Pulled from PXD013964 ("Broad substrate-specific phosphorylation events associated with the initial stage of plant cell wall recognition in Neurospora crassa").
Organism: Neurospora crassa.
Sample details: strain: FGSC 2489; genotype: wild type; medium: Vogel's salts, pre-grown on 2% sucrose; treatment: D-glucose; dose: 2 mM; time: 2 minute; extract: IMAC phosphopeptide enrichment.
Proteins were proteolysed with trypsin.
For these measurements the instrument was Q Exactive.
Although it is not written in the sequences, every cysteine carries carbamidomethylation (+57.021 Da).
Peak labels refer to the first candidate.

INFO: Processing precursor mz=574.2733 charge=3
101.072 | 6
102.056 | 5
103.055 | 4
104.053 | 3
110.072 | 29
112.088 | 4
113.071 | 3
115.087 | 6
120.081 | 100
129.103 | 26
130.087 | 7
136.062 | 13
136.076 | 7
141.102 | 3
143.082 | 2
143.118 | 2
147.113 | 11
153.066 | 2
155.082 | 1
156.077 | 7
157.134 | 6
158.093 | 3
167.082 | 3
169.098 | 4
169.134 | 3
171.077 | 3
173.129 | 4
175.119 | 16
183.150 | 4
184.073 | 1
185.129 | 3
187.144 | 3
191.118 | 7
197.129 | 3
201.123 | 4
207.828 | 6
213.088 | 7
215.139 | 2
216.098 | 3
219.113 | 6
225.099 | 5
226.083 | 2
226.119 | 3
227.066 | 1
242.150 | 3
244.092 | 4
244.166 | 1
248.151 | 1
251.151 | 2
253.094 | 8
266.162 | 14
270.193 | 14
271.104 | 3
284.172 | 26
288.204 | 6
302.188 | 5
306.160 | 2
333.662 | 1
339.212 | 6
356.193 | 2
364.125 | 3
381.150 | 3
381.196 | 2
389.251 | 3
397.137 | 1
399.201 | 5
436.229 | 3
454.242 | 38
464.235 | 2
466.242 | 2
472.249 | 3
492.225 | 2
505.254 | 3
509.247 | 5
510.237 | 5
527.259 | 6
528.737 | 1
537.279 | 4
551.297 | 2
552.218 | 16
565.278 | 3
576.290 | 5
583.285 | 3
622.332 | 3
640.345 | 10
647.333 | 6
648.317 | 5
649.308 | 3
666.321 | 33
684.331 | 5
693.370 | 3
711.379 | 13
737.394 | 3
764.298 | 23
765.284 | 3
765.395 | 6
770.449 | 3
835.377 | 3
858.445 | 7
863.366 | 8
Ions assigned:
147.113 y1 +K
284.172 y2 +H
399.201 y3 +D
527.259 y4 +Q
640.345 y5 +I
711.379 y6 +A
356.193 y6^2
858.445 y7 +F
270.193 b2 +RL
552.218 b4 +S(+79.97)D
764.298 b6 +PD
863.366 b7 +V
129.103 y1-H2O
130.087 y1-NH3
266.162 y2-H2O
509.247 y4-H2O
622.332 y5-H2O
693.370 y6-H2O
339.212 b3-H3PO4
454.242 b4-H3PO4
551.297 b5-H3PO4
666.321 b6-H3PO4
333.662 b6-H3PO4^2
765.395 b7-H3PO4
835.377 a7
157.134 internal AI-CO
185.129 internal AI
191.118 internal FA-CO
213.088 internal DP
216.098 internal QD-CO
219.113 internal FA
225.099 internal DH-CO
242.150 internal IQ
244.092 internal QD
253.094 internal DH
381.150 internal QDH
101.072 imm. Q
110.072 imm. H
112.088 imm. R-NH3
120.081 imm. F
Top hit: RLS(+79.97)DPDVFAIQDHK
Reliability: 99%
Mods: phosphorylation on S3
Theoretical neutral mass: 1719.7981 Da
Intensity explained: 69%
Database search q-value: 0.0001
Observed mass: 1719.798 Da
Order not shown by the fragments: R1-L2, S3-D4, P5-D6